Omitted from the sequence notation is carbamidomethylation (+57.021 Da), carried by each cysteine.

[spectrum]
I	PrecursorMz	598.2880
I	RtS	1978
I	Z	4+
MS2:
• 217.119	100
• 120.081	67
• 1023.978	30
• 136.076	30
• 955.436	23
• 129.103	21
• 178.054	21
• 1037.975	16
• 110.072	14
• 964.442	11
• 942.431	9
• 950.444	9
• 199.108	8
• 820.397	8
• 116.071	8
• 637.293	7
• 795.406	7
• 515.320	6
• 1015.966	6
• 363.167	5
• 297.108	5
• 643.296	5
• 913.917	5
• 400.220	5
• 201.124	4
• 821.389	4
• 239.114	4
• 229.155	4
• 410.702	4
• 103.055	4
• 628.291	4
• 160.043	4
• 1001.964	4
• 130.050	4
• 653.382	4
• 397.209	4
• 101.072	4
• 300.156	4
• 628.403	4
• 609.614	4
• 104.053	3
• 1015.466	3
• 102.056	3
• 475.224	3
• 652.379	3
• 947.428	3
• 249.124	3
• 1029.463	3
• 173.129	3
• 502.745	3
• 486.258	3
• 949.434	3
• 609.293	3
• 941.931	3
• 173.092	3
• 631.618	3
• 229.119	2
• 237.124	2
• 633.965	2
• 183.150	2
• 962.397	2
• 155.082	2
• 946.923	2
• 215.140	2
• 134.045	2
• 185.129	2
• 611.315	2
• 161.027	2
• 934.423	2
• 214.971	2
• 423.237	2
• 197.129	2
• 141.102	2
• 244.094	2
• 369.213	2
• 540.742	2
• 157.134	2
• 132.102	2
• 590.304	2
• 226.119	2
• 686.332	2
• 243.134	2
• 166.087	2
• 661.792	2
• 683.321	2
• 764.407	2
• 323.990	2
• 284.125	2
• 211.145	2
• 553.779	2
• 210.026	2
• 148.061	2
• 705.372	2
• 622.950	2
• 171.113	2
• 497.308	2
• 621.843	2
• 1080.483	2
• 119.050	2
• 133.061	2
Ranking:
  KQRYEDEMNQYRQGTFVPT [confident]
Calculated monoisotopic mass: 2389.1121 Da
Precursor error: +4.5 ppm
Share of listed intensity explained: 50%
Cleavages seen: 9 of 18
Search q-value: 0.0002
Protein: High mobility group protein (A0A1I8IJA4)
Residues: 152-170
Neutral mass: 2389.123 Da
Residues the ladder does not order: K1-E5, N9-Q10, Y11-G14, P18-T19
Peak identities: 217.119 (y2), 120.081 (imm. F), 136.076 (imm. Y), 955.436 (b15-H2O++), 1037.975 (b16++), 964.442 (b15++), 199.108 (y2-H2O), 820.397 (b6), 643.296 (b15+++), 913.917 (b14++), 410.702 (b6++), 101.072 (imm. Q), 609.614 (b14+++), 104.053 (imm. M), 102.056 (y1-H2O), 475.224 (b7++), 249.124 (internal-TF), 1029.463 (b16-NH3++), 949.434 (b7), 197.129 (internal-VP), 540.742 (b8++), 661.792 (b10++), 705.372 (b5), 1080.483 (b8)

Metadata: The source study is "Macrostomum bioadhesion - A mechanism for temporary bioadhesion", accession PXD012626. The material is from Macrostomum lignano. Sample details: strain: DV1; material: tail tissue; extract: deglycosylated. The enzyme used for digestion was Lys-N. These are HCD spectra acquired on Q Exactive.